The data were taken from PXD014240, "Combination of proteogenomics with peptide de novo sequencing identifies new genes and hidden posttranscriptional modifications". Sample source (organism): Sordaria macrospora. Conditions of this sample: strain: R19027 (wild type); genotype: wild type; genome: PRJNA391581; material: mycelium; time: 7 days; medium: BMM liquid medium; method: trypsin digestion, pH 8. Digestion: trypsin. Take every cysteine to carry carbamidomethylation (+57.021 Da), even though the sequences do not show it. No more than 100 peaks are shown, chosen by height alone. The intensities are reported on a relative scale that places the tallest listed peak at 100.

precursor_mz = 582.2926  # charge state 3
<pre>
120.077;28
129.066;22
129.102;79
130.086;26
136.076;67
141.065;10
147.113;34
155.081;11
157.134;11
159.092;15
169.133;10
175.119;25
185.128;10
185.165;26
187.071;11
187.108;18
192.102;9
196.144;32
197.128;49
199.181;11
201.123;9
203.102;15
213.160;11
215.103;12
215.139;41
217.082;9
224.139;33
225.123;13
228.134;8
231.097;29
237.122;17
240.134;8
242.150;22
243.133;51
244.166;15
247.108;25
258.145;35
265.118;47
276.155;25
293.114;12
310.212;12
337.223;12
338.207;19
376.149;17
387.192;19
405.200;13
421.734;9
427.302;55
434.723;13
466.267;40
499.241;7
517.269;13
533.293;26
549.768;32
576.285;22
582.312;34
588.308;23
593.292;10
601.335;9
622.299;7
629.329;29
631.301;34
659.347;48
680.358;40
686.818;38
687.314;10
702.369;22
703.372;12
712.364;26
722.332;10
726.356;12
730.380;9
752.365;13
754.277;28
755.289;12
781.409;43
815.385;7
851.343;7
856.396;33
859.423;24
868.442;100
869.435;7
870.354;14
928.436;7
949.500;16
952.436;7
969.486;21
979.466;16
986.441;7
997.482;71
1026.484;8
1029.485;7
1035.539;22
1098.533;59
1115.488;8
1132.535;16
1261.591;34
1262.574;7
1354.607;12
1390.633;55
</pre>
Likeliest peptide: QLIEYTESTFKEEK
Probability correct: 0.99
Mods: none; Calculated monoisotopic mass: 1743.8567 Da; Precursor error: -0.4 ppm; Matched intensity: 60%; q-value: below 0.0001; Taxon: Sordaria macrospora
Peak labels:
- y1-H2O+, 129.102
- y1-NH3+, 130.086
- Imm-Y, 136.076
- y1+, 147.113
- y3++, 203.102
- int IE-CO, 215.139
- int ES, 217.082
- b2-H2O+, 224.139
- b2-NH3+, 225.123
- int TE, 231.097
- int YT-CO, 237.122
- b2+, 242.150
- int IE, 243.133
- int YT-H2O, 247.108
- y2-H2O+, 258.145
- int YT, 265.118
- y2+, 276.155
- int EY, 293.114
- b3-H2O+, 337.223
- b3-NH3+, 338.207
- y3-H2O+, 387.192
- y3+, 405.200
- y7++, 434.723
- b4-H2O+, 466.267
- y8++, 499.241
- y4+, 533.293
- y9++, 549.768
- parent-H2O+++, 576.285
- y10-H2O++, 622.299
- b5-H2O+, 629.329
- y10++, 631.301
- y5+, 680.358
- y11-H2O++, 686.818
- y11-H2O++ iso1, 687.314
- b12-H2O++, 726.356
- b6-H2O+, 730.380
- y12++, 752.365
- y6+, 781.409
- b7-H2O+, 859.423
- y7+, 868.442
- y8-H2O+, 979.466
- y8+, 997.482
- y9+, 1098.533
- y10+, 1261.591
- y11+, 1390.633